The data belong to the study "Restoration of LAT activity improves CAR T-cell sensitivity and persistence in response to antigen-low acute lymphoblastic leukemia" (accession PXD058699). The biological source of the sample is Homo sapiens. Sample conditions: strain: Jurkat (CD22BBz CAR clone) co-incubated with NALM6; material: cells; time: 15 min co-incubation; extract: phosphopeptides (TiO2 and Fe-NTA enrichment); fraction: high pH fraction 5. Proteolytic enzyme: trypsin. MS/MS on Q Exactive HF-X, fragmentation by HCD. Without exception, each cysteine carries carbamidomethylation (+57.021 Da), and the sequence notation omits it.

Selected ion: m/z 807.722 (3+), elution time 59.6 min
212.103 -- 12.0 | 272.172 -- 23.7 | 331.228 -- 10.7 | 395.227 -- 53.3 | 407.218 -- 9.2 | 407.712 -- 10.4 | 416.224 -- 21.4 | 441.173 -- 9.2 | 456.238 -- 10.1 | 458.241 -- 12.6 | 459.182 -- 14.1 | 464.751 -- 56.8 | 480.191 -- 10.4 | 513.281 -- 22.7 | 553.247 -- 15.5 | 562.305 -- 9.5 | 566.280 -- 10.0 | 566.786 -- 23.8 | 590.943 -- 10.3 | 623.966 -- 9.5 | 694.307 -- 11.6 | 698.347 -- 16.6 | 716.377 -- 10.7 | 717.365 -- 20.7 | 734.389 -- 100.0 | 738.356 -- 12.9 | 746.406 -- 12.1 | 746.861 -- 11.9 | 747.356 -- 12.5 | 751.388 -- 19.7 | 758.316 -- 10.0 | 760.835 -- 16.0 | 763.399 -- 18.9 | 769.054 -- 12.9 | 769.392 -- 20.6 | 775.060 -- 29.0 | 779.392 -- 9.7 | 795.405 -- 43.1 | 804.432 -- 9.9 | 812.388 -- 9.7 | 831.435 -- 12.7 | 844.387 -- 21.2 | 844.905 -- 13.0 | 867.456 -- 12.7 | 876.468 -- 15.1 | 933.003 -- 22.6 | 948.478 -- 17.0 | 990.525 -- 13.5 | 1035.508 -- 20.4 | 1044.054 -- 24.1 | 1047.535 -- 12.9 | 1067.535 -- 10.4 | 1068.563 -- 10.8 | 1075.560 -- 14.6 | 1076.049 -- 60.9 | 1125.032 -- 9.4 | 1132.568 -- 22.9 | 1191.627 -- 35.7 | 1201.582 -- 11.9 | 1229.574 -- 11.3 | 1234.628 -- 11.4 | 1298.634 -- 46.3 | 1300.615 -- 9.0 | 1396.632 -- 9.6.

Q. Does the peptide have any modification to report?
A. Yes, it carries a heavy SILAC label on R7, phosphorylation on S12, oxidation on M21 and a SILAC label on K22.

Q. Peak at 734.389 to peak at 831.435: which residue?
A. Here the gap is 97.046, a match for proline (P) with its residue mass of 97.053.

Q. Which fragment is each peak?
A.
ion	m/z
y3	395.227
y6	746.406
y8	948.478
y9	1035.508
y10	1132.568
y10++	566.786
y12	1396.632
y15++	844.387
y20++	1125.032
b5	459.182
b7	734.389
b8	831.435
b8++	416.224
b9++	464.751
b10++	513.281
y3-CH4SO	331.228
y10-CH4SO	1068.563
y11-H3PO4	1201.582
y12-H3PO4	1298.634
y13-H3PO4++	698.347
y14-H3PO4++	746.861
y15-H3PO4++	795.405
y15-CH4SO++	812.388
y16-H3PO4++	876.468
y17-H3PO4++	933.003
y18-H3PO4++	990.525
y19-H3PO4++	1047.535
y20-H3PO4++	1076.049
b3-H2O	212.103
b5-H2O	441.173
b7-H2O	716.377
b7-NH3	717.365
b8-H2O++	407.218
b8-NH3++	407.712
b9-NH3++	456.238
b12-H3PO4	1191.627
prec-H3PO4+++	775.060
y14-H3PO4++ M+1	747.356

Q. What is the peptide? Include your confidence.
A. ATGNDLR[+6.0201]PPPPS[+79.9663]PSSDLTHPM[+15.9949]K[+4.0251] [0.99]

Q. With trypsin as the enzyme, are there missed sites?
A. The peptide contains none.